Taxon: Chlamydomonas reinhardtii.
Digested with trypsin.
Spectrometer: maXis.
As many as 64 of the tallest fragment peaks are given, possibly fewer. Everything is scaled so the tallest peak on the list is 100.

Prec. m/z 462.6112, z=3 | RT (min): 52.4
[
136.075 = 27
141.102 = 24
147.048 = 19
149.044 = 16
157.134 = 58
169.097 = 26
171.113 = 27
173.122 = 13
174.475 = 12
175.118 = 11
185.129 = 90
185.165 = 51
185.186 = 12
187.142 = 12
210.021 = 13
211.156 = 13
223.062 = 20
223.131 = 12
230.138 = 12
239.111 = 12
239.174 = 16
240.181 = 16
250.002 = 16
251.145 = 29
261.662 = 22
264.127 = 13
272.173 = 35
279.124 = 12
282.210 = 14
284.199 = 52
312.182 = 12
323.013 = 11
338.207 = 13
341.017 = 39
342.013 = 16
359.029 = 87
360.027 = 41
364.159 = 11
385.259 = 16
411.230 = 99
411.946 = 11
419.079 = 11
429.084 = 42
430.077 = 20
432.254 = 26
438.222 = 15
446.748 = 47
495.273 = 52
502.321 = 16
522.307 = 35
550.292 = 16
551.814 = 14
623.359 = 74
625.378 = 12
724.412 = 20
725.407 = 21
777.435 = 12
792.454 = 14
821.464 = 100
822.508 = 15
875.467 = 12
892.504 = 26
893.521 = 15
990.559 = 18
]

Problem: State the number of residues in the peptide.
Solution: Residues: 13.

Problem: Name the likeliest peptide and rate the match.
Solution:
- LAVLPAPTTHLPR (very high)

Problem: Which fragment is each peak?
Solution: 141.102 internal PA-CO; 157.134 a2; 169.097 internal PA; 171.113 internal AV; 175.118 y1; 185.129 b2; 261.662 y4++; 272.173 y2; 284.199 b3; 312.182 y5++; 385.259 y3; 411.230 y7++; 446.748 y8++; 495.273 y9++; 522.307 y4; 551.814 y10++; 623.359 y5; 724.412 y6; 821.464 y7; 875.467 y8-NH3; 892.504 y8

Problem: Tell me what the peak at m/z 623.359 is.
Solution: The m/z 623.359 peak is y5, meaning the last 5 residues (THLPR), charge 1+.

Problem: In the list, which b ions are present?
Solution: b2 and b3.

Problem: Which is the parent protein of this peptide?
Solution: Ribosome biogenesis regulatory protein (CHLRE_01g020950v5, A0A2K3E650), residues 83 to 95.